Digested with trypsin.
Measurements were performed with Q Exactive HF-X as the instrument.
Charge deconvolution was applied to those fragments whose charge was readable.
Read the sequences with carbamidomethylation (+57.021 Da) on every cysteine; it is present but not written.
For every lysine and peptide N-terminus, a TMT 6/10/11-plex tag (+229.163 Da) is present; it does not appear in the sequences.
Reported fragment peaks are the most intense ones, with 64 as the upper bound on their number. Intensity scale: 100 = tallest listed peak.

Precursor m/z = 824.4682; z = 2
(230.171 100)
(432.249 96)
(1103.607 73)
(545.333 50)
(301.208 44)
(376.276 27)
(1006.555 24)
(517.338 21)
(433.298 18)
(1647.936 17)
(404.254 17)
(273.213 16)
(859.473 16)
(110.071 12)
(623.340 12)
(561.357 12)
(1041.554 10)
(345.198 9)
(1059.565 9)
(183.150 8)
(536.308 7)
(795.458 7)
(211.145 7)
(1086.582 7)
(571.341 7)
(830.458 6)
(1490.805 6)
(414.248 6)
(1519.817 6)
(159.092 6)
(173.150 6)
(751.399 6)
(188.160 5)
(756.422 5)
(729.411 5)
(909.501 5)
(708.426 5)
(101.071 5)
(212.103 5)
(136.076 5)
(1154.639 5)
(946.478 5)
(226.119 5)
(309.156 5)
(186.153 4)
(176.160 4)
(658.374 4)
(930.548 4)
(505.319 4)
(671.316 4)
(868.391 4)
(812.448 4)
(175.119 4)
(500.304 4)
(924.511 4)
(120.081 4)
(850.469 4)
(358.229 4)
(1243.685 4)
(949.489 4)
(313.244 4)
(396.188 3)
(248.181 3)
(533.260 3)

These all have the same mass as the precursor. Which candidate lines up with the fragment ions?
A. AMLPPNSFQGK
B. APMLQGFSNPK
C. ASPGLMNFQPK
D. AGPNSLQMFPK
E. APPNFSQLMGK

Candidate A: AMLPPNSFQGK. The number of matched b and y ions is 11 for A, 3 for B, 2 for C, 3 for D and 4 for E.

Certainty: 0.99
Peak labels:
m/z 101.071: immonium Q
m/z 120.081: immonium F
m/z 183.150: internal LP-CO
m/z 211.145: internal LP
m/z 212.103: internal PN
m/z 230.171: cleaved tag
m/z 273.213: a1
m/z 301.208: b1
m/z 309.156: internal PPN
m/z 376.276: y1
m/z 396.188: internal PPNS
m/z 404.254: a2
m/z 432.249: b2
m/z 433.298: y2
m/z 517.338: a3
m/z 545.333: b3
m/z 561.357: y3
m/z 671.316: internal PPNSFQ
m/z 708.426: y4
m/z 795.458: y5
m/z 909.501: y6
m/z 1006.555: y7
m/z 1086.582: y8-NH3
m/z 1103.607: y8
m/z 1647.936: p